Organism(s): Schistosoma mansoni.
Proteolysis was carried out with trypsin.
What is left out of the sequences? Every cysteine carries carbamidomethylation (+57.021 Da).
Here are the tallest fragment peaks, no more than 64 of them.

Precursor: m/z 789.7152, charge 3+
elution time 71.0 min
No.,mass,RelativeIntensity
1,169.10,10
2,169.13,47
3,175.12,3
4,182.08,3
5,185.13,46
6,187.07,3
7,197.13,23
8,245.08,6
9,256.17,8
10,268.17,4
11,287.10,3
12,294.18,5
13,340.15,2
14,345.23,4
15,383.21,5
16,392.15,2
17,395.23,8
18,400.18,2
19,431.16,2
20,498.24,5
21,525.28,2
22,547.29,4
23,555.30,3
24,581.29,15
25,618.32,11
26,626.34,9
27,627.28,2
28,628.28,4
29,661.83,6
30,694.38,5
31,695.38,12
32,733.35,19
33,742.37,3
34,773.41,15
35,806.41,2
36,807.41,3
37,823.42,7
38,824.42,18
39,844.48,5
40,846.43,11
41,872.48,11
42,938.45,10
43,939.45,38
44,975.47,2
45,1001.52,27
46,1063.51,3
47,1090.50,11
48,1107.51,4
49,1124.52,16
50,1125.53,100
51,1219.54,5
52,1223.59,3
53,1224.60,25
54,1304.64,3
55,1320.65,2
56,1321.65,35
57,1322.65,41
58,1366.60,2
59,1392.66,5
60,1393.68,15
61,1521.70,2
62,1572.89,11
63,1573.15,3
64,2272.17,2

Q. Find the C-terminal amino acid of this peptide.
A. R, arginine.

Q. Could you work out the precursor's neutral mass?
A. Using (m/z − 1.00728) × 3, the mass is 2366.124 Da.

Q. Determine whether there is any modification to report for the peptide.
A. None.

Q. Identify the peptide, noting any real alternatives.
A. RGPPFAFVEFEDELDASDAVR
Confidence in the match: 99%
Lower-ranked matches: nothing close

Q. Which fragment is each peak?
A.
| m/z | ion |
|---|---|
| 175.12 | y1+ |
| 345.23 | y3+ |
| 547.29 | y5+ |
| 555.30 | b5+ |
| 618.32 | y6+ |
| 626.34 | b6+ |
| 733.35 | y7+ |
| 773.41 | b7+ |
| 844.48 | a8+ |
| 846.43 | y8+ |
| 872.48 | b8+ |
| 975.47 | y9+ |
| 1001.52 | b9+ |
| 1090.50 | y10+ |
| 1219.54 | y11+ |
| 1366.60 | y12+ |
| 1392.66 | b12+ |
| 1521.70 | b13+ |
Likely co-fragmented peptide: ALAPVWDELGETFK, 2+, precursor 788.41. Ions: b2+ 185.13, b3+ 256.17, y2+ 294.18, y3+ 395.23, y5+ 581.29, y6+ 694.38, y7+ 823.42, y8+ 938.45, y9+ 1124.52, y10+ 1223.59, y11+ 1320.65